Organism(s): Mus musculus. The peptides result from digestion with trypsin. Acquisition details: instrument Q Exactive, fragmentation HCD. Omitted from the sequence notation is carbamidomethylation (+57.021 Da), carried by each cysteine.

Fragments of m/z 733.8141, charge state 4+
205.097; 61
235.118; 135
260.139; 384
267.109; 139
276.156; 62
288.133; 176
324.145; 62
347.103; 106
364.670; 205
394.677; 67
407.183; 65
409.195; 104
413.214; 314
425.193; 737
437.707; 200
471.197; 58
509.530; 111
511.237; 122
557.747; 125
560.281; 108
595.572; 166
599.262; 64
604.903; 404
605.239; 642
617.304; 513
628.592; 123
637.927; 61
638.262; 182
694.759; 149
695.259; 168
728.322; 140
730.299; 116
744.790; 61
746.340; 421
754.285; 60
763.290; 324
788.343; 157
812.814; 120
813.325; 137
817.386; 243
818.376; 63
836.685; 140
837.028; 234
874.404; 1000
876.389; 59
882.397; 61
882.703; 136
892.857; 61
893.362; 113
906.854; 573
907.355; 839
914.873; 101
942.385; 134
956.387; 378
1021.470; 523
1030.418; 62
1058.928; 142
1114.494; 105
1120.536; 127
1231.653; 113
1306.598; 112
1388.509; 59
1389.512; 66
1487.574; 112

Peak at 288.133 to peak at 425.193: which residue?
The residue matching the gap of 137.060 is histidine (H), residue mass 137.059.

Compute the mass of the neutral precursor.
Neutral mass = 4 × (m/z − 1.00728) = 2931.227 Da.

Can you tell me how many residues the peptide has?
24 residues long.

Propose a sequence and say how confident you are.
#1 TWHPEHFFCSHCGEVFGAEGFHEK: very strong, 99%

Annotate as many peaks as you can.
- 205.097: internal-FG
- 235.118: internal-HP
- 260.139: a2
- 267.109: internal-EH
- 276.156: y2
- 288.133: b2
- 324.145: internal-WH
- 347.103: internal-CGE
- 364.670: y6-H2O++
- 394.677: b6++
- 407.183: b3-H2O
- 409.195: y7++
- 413.214: y3
- 425.193: b3
- 437.707: y8++
- 471.197: internal-EGFH
- 511.237: y9++
- 560.281: y4
- 604.903: b14+++
- 605.239: b14+++ 13C
- 617.304: y5
- 637.927: b15+++
- 746.340: y6
- 788.343: b6
- 817.386: y7
- 836.685: y21+++
- 874.404: y8
- 906.854: b14++
- 907.355: b14++ 13C
- 956.387: b15++
- 1021.470: y9
- 1120.536: y10
- 1306.598: y12

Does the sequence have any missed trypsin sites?
There are none.

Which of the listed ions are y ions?
y2, y3, y4, y5, y6, y7, y8, y9, y10, y12 and y21.